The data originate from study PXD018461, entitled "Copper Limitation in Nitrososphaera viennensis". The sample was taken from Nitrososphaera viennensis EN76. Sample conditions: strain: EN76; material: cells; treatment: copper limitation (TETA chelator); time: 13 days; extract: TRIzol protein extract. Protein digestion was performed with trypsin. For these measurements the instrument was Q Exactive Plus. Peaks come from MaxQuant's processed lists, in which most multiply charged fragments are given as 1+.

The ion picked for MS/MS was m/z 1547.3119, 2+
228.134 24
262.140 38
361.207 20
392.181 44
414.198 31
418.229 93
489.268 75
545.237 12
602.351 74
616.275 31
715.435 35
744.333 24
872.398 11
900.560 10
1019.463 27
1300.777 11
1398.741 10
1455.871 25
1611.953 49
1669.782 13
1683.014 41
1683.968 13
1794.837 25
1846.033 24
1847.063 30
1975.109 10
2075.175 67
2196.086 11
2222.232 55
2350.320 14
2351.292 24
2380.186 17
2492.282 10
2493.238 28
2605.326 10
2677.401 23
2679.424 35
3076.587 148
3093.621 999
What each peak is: y2 = 262.140; y3 = 361.207; y4 = 418.229; y5 = 489.268; y6 = 602.351; y7 = 715.435; y14 = 1455.871; y16 = 1611.953; y17 = 1683.014; y18 = 1846.033; y20 = 2075.175; y21 = 2222.232; y22 = 2350.320; b2 = 228.134; b4 = 414.198; b5 = 545.237; b6 = 616.275; b7 = 744.333; b8 = 872.398; b9 = 1019.463; b16 = 1794.837; b23 = 2492.282; b24 = 2605.326; parent = 3093.621
Best match: NIADMAQQFTQYAGVRPFGVALLLAGVDK (confidence 0.99)
PTMs: none
Formula: C140H221N37O40S
Calculated monoisotopic mass: 3092.6117 Da
Backbone bonds with an ion: 18 of 28
Observed mass: 3092.609 Da